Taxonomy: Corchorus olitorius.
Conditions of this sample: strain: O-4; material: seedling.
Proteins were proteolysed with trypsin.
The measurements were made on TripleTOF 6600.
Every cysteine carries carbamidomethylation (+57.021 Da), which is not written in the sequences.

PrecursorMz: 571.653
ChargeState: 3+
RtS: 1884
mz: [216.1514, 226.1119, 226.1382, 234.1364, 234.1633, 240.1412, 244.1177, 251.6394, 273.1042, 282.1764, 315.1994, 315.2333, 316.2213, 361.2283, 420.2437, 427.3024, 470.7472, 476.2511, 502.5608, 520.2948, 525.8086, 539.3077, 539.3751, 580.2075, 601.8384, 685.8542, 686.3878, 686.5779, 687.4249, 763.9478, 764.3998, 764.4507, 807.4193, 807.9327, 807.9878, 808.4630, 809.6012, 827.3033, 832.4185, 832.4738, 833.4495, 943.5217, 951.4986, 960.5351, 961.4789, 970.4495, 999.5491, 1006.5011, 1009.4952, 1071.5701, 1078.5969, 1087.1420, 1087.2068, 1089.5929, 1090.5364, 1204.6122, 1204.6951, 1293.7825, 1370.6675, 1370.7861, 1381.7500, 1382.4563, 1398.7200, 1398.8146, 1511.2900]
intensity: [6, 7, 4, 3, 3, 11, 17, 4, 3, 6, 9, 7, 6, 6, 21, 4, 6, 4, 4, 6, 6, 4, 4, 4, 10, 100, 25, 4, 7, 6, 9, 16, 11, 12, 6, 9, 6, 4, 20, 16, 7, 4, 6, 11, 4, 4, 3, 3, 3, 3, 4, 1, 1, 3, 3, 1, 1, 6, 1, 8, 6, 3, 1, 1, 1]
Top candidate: VSGVPALEKPTVDVSSK (prob. 0.99)
Bonds covered: 9 of 16 | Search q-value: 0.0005
Explained peaks:
226.11 → b3-H2O
234.14 → y2
282.18 → internal PAL
420.24 → y4
601.84 → y11++
685.85 → y13++
763.95 → y15++
807.42 → y16++
807.93 → y16++ M+1
832.42 → y8
943.52 → y9-NH3
960.54 → y9
1071.57 → y10-H2O
1089.59 → y10
1370.79 → y13